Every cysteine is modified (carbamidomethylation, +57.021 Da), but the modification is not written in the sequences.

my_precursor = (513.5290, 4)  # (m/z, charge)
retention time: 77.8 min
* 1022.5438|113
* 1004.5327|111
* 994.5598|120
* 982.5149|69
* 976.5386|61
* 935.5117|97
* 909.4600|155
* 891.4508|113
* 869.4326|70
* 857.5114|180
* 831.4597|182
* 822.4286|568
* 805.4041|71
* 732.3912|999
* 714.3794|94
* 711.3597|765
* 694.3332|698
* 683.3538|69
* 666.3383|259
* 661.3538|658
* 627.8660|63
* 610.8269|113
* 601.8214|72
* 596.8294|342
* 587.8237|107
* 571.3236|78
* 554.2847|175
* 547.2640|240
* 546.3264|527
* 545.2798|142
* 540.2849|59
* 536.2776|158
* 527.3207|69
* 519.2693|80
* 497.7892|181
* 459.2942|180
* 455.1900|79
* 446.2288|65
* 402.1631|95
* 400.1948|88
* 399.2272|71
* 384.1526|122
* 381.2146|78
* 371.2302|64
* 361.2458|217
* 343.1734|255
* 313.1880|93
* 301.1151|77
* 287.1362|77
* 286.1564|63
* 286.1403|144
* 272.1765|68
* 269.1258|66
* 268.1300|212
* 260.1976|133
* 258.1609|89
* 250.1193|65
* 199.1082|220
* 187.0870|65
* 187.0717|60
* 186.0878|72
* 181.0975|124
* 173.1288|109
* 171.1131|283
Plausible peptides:
1. RADGFFKPTSIVADGQTLK (confident, 99%)
Chemical formula: C92H147N25O28
Precursor error: +1.0 ppm
Bonds covered: 12 of 18
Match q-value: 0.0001
Observed mass: 2050.087 Da
Stretches of unproven order: R1-D3, P8-S10, G15-Q16, L18-K19
Labelled peaks:
171.11  int. VA
181.10  int. PT-H2O
186.09  int. GQ
187.07  int. AD
199.11  int. PT
260.20  y2
268.13  int. PTS-H2O
269.13  int. GQT-H2O
286.14  int. PTS
287.14  int. GQT
301.12  int. DGQ
343.17  b3
361.25  y3
371.23  int. SIVA
399.23  int. PTSI
400.19  b4
402.16  int. DGQT
519.27  a5
545.28  b10-H2O²⁺
546.33  y5
547.26  b5
554.28  b10²⁺
601.82  b11-H2O²⁺
610.83  b11²⁺
661.35  y6
666.34  a6
694.33  b6
714.38  y7-H2O
732.39  y7
805.40  b7-NH3
822.43  b7
831.46  y8

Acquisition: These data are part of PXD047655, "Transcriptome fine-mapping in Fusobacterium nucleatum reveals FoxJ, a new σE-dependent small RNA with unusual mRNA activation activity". This sample is of Fusobacterium nucleatum subsp. nucleatum ATCC 23726 origin. Recorded for this sample: strain: ATCC 23726; material: cells; genome: NZ_CP028109.1. The digest was prepared with trypsin. The spectra come from Orbitrap Fusion, and fragmentation was by HCD.